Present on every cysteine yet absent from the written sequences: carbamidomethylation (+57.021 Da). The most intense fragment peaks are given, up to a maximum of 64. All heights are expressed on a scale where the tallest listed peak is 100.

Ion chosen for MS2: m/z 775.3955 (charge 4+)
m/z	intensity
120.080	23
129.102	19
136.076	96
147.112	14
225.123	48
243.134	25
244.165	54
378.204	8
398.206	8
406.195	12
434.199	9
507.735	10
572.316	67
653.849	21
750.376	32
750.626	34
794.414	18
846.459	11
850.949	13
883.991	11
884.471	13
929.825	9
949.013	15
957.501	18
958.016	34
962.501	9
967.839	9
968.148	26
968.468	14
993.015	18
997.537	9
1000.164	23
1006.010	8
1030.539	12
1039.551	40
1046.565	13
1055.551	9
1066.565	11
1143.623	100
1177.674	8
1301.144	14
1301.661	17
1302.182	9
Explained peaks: 147.112 = y1 | 957.501 = y16++ | 993.015 = y17++ | 1301.144 = y22++ | 1000.164 = y26+++ | 750.376 = y26++++ | 129.102 = y1-H2O | 120.080 = Imm-F | 750.626 = y26++++ isotope
Proposed peptide: VPDGKPENEFAFNAEFKDKDFAIDIIK selected as M+1
Assignment confidence: tentative
Alternatives: none

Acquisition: Organism: Homo sapiens. Proteins were subjected to digestion with trypsin. Fragment ions were generated by HCD.